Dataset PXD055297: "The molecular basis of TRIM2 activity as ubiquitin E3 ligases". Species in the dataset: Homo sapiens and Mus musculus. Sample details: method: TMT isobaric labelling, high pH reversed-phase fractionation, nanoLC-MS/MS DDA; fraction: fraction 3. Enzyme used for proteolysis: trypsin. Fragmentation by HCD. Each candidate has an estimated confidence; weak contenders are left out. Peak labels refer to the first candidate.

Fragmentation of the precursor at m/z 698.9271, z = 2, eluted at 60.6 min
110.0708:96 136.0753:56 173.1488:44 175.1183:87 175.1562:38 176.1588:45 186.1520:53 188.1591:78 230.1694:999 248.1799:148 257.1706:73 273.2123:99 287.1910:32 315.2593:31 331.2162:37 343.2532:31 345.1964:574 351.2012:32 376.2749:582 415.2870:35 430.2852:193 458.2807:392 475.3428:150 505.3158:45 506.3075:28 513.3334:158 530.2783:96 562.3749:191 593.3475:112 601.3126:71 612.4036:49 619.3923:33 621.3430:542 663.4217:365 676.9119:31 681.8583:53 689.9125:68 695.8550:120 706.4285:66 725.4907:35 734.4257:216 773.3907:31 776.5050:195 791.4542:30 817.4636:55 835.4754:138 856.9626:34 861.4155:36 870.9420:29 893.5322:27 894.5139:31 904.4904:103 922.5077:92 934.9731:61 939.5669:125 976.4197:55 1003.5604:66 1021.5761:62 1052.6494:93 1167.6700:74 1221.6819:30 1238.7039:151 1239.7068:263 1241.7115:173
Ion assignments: 376.2749 is y1+ | 475.3428 is y2+ | 562.3749 is y3+ | 663.4217 is y4+ | 776.5050 is y5+ | 939.5669 is y6+ | 1052.6494 is y7+ | 345.1964 is b1+ | 458.2807 is b2+ | 621.3430 is b3+ | 734.4257 is b4+ | 835.4754 is b5+ | 922.5077 is b6+ | 1021.5761 is b7+ | 817.4636 is b5-H2O+ | 904.4904 is b6-H2O+ | 1003.5604 is b7-H2O+ | 430.2852 is a2+ | 593.3475 is a3+ | 706.4285 is a4+ | 894.5139 is a6+ | 689.9125 is prec-H2O++ | 136.0753 is immonium Y | 230.1694 is tag ion
Interpretation: [+229.1629]-DLYITSVK[+229.1629]
Probability: 99%
Other candidates: -
Bonds covered: 7 of 7
Source protein: Intraflagellar transport protein 80 homolog (Ift80, Q8K057)
Protein's organism: Mus musculus
Observed mass: 1395.840 Da
Residues the ladder does not order: none